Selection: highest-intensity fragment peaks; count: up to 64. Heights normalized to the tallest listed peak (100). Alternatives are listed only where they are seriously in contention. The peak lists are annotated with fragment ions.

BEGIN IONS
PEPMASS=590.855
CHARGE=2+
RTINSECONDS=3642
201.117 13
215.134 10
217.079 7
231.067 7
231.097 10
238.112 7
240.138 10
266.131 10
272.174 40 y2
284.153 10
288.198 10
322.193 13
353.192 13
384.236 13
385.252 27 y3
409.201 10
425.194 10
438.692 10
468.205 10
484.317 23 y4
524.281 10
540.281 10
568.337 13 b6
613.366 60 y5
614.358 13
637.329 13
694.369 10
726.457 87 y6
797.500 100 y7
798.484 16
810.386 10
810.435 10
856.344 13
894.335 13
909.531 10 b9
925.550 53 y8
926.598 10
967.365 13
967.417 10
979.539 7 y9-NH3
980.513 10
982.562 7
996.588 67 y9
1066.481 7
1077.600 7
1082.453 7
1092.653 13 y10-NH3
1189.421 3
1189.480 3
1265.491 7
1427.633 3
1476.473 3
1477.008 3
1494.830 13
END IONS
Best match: ALAQALEVIPR (99%)
Modified residues: none
Monoisotopic mass: 1179.6976 Da
Intensity explained: 56%
Cleavages seen: 8 of 10
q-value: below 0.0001
Observed mass: 1179.695 Da

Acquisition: Organism: Oncorhynchus mykiss. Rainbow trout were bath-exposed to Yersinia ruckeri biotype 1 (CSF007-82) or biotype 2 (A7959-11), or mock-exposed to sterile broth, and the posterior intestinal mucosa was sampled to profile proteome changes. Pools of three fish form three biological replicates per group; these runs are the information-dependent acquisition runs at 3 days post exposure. Digestion enzyme: trypsin. What were the spectra measured on? TripleTOF 5600.